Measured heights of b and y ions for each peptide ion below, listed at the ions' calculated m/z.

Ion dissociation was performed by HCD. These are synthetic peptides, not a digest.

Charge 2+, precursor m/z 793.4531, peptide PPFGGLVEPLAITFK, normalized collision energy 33
147.113,48 (y1); 195.113,9 (b2)
294.181,77 (y2); 342.181,16 (b3)
395.229,92 (y3); 399.203,17 (b4)
456.224,9 (b5); 508.313,26 (y4)
569.308,26 (b6); 579.350,16 (y5)
668.377,32 (b7); 692.434,2 (y6)
696.400,2 (y13++); 744.927,29 (y14++)
789.487,43 (y7); 797.419,100 (b8)
894.472,4 (b9); 918.529,20 (y8)
1007.556,25 (b10); 1017.598,19 (y9)
1078.593,55 (b11); 1130.682,4 (y10)
1187.703,5 (y11); 1191.677,16 (b12)
1244.725,21 (y12); 1292.725,8 (b13)
1391.793,11 (y13); 1439.793,2 (b14)
1488.846,5 (y14)

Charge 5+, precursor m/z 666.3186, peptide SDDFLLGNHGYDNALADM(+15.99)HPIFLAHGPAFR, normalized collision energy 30
175.119,12 (y1); 203.066,64 (b2)
318.093,100 (b3); 342.682,42 (y6++)
378.201,6 (y7++); 434.743,3 (y8++)
454.919,4 (y12+++); 465.162,21 (b4)
490.277,31 (y4); 503.931,20 (y13+++)
508.277,9 (y9++); 528.741,3 (b10++)
547.299,71 (y5); 565.952,14 (y15+++)
578.246,18 (b5); 603.647,9 (y16+++)
613.346,54 (y11++); 665.340,6 (y18+++)
681.875,20 (y12++); 684.358,26 (y6)
755.393,32 (y13++); 755.395,32 (y7)
812.906,12 (y14++); 822.731,8 (y22+++)
848.425,41 (y15++); 868.479,5 (y8)
879.752,12 (y24+++); 904.967,15 (y16++)
917.447,11 (y25+++); 1015.547,6 (y9)
1225.684,17 (y11)

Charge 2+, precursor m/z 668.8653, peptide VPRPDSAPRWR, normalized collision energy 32
175.119,35 (y1); 197.128,4 (b2)
353.230,41 (b3); 361.198,13 (y2)
386.714,2 (y6++); 488.770,16 (b9++)
492.754,5 (y8++); 565.309,100 (b5)
570.805,15 (y9++); 581.809,23 (b10++)
614.352,5 (y4); 619.331,7 (y10++)
652.341,16 (b6); 685.389,4 (y5)
723.378,10 (b7); 772.421,55 (y6)
976.532,8 (b9); 984.501,28 (y8)
1162.612,3 (b10)